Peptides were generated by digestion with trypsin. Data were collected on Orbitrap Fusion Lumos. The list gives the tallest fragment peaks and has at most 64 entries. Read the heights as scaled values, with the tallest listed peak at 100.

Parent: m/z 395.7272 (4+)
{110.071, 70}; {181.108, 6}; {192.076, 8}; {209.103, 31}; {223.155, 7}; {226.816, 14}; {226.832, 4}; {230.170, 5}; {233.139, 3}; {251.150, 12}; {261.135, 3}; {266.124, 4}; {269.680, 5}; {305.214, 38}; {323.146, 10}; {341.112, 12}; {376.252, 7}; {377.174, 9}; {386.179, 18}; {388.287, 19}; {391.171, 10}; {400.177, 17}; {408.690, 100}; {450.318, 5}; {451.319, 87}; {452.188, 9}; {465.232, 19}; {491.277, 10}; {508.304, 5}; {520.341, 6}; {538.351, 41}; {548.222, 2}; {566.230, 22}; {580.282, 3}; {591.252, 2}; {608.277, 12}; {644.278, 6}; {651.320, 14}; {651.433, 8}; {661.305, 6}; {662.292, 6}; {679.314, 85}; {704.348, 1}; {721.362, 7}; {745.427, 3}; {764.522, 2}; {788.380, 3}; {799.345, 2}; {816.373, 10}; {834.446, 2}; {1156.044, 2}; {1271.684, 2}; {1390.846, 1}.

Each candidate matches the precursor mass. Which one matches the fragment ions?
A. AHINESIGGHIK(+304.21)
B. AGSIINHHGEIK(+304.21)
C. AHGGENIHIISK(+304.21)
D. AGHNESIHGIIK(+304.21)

Chosen: C (AHGGENIHIISK(+304.21)).

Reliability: very high
What each peak is:
| m/z | ion |
|---|---|
| 110.071 | imm. H |
| 181.108 | a2 |
| 209.103 | b2 |
| 223.155 | int(IH-CO) |
| 251.150 | int(IH) |
| 266.124 | b3 |
| 269.680 | y2^2 |
| 305.214 | intact tag |
| 323.146 | b4 |
| 400.177 | b8-NH3^2 |
| 408.690 | b8^2 |
| 451.319 | y1 |
| 452.188 | b5 |
| 465.232 | b9^2 |
| 520.341 | y2-H2O |
| 538.351 | y2 |
| 548.222 | b6-H2O |
| 566.230 | b6 |
| 651.320 | a7 |
| 651.433 | y3 |
| 661.305 | b7-H2O |
| 662.292 | b7-NH3 |
| 679.314 | b7 |
| 764.522 | y4 |
| 788.380 | a8 |
| 799.345 | b8-NH3 |
| 816.373 | b8 |